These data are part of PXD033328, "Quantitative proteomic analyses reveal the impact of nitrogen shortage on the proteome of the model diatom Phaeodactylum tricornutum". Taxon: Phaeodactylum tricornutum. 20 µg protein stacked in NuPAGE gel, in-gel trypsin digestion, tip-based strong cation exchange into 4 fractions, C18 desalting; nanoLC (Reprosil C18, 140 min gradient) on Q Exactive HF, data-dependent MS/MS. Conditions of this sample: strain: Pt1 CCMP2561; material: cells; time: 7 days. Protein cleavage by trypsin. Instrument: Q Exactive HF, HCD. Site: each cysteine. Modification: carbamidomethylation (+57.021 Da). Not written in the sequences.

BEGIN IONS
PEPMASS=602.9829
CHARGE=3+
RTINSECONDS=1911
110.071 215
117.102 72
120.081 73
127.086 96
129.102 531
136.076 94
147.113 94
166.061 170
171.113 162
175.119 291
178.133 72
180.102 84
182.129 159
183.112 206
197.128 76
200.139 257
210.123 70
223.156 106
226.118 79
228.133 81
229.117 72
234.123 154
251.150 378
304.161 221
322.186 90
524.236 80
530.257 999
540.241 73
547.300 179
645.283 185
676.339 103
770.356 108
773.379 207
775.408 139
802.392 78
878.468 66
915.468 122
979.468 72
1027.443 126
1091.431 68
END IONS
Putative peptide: unknown